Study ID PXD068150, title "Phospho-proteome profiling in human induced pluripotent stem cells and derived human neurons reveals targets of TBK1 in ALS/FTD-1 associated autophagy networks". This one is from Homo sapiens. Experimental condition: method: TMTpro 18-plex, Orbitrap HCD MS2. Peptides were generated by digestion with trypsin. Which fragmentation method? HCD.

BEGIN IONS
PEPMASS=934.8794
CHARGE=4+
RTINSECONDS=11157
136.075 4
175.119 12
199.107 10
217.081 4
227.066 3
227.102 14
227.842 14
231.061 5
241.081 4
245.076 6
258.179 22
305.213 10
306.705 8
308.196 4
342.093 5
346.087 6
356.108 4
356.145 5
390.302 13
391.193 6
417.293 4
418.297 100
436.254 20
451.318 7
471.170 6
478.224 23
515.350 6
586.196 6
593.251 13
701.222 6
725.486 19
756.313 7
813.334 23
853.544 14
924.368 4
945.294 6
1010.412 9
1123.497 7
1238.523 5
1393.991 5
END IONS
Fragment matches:
ion	m/z
y1 +R	175.119
y3 +SE	391.193
y4 +S	478.224
y5 +D	593.251
y6 +Y	756.313
y7 +G	813.334
b1 +(+304.21)-L	418.297
b2 +P	515.350
b4 +PL	725.486
b5 +Q	853.544
y8-NH3	924.368
y9-H3PO4	1010.412
y10-H3PO4	1123.497
y11-H3PO4	1238.523
a1	390.302
int. PE-CO	199.107
int. SE	217.081
int. ED-H2O	227.066
int. PE	227.102
int. DD	231.061
int. ED	245.076
int. PPL	308.196
int. DDD	346.087
int. PEE	356.145
int. PPLQ	436.254
int. PEED	471.170
int. PEEDD	586.196
int. PEEDDD	701.222
imm(Y)	136.075
tag ion	305.213
Proposed sequence: (+304.21)-LPPLQPEEDDDEDEEDDDDLS(+79.97)QGYDSSER
Confidence: strong
Theoretical neutral mass: 3735.4917 Da | Explained intensity: 83% | From protein: Chromodomain-helicase-DNA-binding protein 8 (CHD8, Q9HCK8) | Protein's organism: Homo sapiens | Measured neutral mass: 3735.488 Da | Residues the ladder does not order: P3-L4, P6-Q22, S27-E28